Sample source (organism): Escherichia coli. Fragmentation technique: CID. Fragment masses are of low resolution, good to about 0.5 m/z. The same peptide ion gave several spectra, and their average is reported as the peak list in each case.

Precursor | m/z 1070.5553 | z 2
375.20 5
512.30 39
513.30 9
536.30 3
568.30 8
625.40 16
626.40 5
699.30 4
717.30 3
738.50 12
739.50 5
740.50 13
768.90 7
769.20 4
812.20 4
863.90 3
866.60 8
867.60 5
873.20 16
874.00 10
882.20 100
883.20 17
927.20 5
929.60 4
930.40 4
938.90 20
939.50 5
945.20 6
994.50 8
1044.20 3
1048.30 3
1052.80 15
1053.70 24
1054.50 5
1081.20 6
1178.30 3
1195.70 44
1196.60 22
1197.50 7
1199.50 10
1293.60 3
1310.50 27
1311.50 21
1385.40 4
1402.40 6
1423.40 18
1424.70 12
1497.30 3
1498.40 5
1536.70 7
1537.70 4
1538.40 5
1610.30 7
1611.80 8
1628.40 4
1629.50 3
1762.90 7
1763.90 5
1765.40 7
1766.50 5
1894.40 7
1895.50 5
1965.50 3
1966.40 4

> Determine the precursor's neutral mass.
The m/z less the proton mass (1.00728), all multiplied by 2, is 2139.096 Da.

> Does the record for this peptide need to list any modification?
No, none.

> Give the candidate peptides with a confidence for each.
YTLPELLDNSQQLIHEAR
Assignment confidence: almost certain

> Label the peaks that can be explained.
ion	m/z
y3	375.20
y4	512.30
y4 13C	513.30
y5	625.40
y5 13C	626.40
b6-H2O	699.30
b6	717.30
y6	738.50
y6 13C	739.50
y13^2	768.90
y7	866.60
y7 13C	867.60
y15-H2O^2	873.20
y15^2	882.20
y16-H2O^2	929.60
y16^2 or b16-H2O^2	938.90
y8	994.50
y10	1195.70
y10 13C	1196.60
y11-NH3	1293.60
y11	1310.50
y11 13C	1311.50
b14-NH3	1611.80
y15	1762.90
y15 13C	1763.90